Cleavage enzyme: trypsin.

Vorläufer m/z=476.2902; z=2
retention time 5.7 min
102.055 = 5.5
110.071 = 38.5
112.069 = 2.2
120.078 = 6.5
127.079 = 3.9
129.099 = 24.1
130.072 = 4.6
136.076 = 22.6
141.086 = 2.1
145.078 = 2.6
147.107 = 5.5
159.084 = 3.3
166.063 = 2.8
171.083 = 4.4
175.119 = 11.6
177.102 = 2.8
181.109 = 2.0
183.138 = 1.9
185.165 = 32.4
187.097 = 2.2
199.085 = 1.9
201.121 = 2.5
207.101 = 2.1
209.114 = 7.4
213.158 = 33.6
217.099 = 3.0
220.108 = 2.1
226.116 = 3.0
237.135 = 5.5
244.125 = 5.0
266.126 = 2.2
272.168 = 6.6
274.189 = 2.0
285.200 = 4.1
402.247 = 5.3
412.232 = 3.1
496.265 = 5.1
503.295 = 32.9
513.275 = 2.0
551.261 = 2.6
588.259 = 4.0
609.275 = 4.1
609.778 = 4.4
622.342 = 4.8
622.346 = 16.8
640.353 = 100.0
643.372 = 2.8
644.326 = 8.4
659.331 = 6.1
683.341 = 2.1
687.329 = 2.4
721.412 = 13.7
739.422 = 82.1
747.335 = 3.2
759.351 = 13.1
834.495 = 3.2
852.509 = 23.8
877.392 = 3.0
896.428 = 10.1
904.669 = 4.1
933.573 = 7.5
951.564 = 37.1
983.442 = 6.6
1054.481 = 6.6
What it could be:
* VLVHTQVR (firm)
Calculated monoisotopic mass: 950.5661 Da; Precursor neutral mass: 950.566 Da
Fragment matches: {"y5": 640.353, "y6": 739.422, "H immonium": 110.071, "b2": 213.158, "y4": 503.295, "a2": 185.165, "y7": 852.509, "y6-H2O": 721.412, "y1": 175.119, "internal-VH": 237.135, "y3": 402.247, "y5-H2O": 622.342, "y7-H2O": 834.495, "y2": 274.189}